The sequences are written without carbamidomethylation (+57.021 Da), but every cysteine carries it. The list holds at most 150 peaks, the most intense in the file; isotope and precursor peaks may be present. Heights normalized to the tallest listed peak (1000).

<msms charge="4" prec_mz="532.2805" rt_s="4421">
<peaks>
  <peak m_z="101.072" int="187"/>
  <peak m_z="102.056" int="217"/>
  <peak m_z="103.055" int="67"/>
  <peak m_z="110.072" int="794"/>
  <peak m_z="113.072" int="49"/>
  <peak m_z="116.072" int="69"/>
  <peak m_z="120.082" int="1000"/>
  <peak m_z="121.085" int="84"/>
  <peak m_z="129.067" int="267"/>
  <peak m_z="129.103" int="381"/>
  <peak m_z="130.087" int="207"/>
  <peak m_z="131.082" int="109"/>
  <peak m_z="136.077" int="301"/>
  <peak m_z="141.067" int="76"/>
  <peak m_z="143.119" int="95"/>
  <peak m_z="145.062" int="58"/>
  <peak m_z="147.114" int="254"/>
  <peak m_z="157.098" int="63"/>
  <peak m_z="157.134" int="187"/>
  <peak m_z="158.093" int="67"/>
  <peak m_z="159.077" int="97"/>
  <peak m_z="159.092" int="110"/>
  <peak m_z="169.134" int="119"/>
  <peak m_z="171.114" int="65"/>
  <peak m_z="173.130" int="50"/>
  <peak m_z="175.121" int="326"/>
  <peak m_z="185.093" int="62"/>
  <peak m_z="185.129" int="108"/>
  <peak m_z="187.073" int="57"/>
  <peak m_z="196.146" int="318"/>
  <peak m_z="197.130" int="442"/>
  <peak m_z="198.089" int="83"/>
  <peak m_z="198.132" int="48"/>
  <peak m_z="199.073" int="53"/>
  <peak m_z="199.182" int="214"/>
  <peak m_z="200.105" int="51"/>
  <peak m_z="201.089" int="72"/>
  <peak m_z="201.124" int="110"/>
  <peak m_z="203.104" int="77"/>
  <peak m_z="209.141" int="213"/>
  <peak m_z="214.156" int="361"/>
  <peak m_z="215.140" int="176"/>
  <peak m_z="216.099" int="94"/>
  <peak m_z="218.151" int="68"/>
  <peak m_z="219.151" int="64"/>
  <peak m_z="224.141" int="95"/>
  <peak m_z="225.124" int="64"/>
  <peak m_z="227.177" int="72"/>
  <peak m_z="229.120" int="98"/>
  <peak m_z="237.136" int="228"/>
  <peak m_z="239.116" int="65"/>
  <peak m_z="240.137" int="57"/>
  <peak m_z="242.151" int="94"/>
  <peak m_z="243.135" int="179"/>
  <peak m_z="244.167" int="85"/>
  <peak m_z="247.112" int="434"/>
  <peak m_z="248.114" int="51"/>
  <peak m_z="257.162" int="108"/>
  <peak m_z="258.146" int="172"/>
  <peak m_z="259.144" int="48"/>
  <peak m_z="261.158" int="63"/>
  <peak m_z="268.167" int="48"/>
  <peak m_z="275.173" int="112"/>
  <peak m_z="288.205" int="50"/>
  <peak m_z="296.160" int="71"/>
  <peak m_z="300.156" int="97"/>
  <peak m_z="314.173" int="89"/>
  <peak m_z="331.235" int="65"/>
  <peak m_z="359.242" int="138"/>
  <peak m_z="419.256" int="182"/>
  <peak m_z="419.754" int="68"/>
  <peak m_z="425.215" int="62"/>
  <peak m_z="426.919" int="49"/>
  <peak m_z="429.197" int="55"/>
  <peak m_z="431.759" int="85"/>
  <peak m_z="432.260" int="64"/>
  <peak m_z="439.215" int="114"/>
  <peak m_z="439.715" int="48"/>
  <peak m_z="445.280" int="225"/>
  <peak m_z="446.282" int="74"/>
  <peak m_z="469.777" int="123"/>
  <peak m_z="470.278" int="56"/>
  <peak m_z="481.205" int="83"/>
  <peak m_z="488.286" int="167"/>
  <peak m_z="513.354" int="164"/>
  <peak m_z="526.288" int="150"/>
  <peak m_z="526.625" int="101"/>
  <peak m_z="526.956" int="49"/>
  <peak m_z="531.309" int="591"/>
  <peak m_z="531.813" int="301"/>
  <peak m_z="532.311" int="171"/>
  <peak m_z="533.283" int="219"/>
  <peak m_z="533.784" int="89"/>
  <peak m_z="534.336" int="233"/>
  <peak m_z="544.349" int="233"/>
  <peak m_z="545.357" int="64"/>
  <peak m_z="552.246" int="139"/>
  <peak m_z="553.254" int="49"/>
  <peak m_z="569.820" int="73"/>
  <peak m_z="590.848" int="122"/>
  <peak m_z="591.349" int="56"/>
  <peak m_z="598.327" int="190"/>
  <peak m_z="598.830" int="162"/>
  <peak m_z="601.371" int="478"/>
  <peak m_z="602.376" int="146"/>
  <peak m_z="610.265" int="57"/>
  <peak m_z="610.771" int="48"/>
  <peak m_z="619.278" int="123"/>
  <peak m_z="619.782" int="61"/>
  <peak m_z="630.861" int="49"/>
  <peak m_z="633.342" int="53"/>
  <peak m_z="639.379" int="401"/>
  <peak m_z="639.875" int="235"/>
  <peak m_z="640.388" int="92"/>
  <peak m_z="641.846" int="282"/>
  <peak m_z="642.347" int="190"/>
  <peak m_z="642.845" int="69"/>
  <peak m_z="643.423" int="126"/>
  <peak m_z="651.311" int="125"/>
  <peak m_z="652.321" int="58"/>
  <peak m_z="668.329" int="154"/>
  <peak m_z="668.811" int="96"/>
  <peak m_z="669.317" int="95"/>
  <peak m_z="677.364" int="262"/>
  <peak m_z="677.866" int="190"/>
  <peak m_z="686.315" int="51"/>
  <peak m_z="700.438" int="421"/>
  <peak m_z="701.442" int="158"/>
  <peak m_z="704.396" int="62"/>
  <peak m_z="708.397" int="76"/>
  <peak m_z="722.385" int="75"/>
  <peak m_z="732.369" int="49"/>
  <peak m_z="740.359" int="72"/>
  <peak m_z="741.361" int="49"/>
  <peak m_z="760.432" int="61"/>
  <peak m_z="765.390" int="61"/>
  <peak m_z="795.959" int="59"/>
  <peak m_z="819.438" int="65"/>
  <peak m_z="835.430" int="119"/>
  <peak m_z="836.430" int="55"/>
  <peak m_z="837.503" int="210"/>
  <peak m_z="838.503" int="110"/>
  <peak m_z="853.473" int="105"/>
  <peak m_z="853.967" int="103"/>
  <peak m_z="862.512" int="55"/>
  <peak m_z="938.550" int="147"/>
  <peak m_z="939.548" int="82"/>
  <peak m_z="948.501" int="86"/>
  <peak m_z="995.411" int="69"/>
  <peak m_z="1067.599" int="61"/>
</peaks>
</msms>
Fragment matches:
mz,ion
147.114,y1+
275.173,y2+
445.280,y4+
544.349,y5+
643.423,y6+
237.136,b2+
481.205,b4+
552.246,b5+
651.311,b6+
995.411,b9+
619.278,b11++
668.811,b12++
129.103,y1-H2O+
130.087,y1-NH3+
257.162,y2-H2O+
258.146,y2-NH3+
209.141,a2+
101.072,imm. Q
102.056,imm. E
110.072,imm. H
120.082,imm. F
121.085,imm. F 13C
446.282,y4+ 13C
545.357,y5+ 13C
553.254,b5+ 13C
619.782,b11++ 13C
669.317,b12++ 13C
Call: HVEDAVDNDKNVFVVGIQK (prob. 99%)
Mods: none | Cleavages seen: 12 of 18 | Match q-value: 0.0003 | Neutral mass: 2125.093 Da | Stretches of unproven order: H1-V2, E3-D4, D7-D9, K10-N11, G16-I17
Looks chimeric with: QIASGAETHVIEALR (3+), giving y1+ 175.121, b2+ 242.151, y2+ 288.205, y3+ 359.242, y4+ 488.286, y5+ 601.371, y6+ 700.438, y7+ 837.503, y8+ 938.550

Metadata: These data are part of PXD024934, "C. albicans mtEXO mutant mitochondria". Biological source: Candida albicans. Recorded for this sample: material: isolated mitochondria; extract: FASP trypsin digest. Peptides were generated by digestion with trypsin. Spectra were recorded on LTQ Orbitrap Elite using HCD fragmentation.